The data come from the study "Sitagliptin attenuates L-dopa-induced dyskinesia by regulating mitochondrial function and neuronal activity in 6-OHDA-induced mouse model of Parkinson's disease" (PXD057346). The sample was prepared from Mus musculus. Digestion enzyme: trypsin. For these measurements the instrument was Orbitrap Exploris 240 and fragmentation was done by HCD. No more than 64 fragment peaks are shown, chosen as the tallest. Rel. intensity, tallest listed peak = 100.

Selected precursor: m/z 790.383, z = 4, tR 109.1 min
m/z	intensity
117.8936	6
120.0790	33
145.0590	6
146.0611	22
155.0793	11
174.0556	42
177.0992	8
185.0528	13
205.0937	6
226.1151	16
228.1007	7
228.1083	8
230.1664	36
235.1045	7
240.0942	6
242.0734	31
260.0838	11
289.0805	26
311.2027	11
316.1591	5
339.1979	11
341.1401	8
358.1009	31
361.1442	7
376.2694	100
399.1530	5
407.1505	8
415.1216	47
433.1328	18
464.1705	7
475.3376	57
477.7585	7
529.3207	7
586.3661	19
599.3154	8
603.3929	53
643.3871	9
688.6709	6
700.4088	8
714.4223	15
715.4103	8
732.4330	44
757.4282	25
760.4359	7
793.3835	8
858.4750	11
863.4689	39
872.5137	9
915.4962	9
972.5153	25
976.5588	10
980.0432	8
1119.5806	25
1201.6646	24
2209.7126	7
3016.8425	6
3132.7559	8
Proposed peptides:
  (ac)-MDSGFGSDFGGTGGGK(tmt)LDPGAIMEQVK(tmt) | fairly confident
Chemical formula: C131[13C]8H218N32[15N]2O45S2
Intensity explained: 74%
Backbone bonds with an ion: 10 of 26
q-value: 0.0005
Neutral mass: 3157.503 Da
Fragment assignments:
  120.08 F immonium
  145.06 SG internal
  146.06 a1+
  155.08 PG internal
  174.06 b1+
  177.10 GF-CO internal
  205.09 GF internal
  226.12 PGA internal
  230.17 cleaved tag
  242.07 DSG-H2O internal
  260.08 DSG internal
  289.08 b2+
  339.20 PGAI internal
  341.14 DPGA internal
  358.10 b3-H2O+
  376.27 y1+
  407.15 DSGF internal
  415.12 b4-H2O+
  433.13 b4+
  475.34 y2+
  529.32 GGGK(tmt) internal
  586.37 y3-NH3+
  603.39 y3+
  643.39 GK(tmt)LD internal
  714.42 y4-H2O+
  715.41 y4-NH3+
  732.43 y4+
  863.47 y5+
  976.56 y6+
  1201.66 y9+